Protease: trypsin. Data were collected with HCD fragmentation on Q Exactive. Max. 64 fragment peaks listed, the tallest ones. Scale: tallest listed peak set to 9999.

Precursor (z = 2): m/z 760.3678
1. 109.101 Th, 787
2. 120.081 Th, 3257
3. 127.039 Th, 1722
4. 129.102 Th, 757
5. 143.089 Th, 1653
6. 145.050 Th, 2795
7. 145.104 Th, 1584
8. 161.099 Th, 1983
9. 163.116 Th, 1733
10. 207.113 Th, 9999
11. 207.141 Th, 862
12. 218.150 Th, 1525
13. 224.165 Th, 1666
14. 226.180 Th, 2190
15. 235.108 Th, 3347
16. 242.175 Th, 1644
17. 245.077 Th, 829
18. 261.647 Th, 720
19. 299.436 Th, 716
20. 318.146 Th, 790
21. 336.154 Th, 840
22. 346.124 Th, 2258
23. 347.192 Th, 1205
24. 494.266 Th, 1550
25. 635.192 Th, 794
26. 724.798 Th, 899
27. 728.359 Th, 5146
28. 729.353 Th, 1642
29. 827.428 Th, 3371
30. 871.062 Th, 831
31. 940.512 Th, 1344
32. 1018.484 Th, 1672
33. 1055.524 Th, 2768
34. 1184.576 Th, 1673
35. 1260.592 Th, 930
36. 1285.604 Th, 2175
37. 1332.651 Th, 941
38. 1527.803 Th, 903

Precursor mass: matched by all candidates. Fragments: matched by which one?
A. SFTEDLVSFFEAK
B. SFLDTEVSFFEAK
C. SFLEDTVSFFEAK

Pick A, SFTEDLVSFFEAK.

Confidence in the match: 0.99
What each peak is: immonium F (120.08); y1-18 (129.10); a2 (207.11); y2 (218.15); b2 (235.11); int ED (245.08); b3-18 (318.15); b3 (336.15); int TED (346.12); y3 (347.19); y4 (494.27); y6 (728.36); y7 (827.43); y8 (940.51); y9 (1055.52); y10 (1184.58)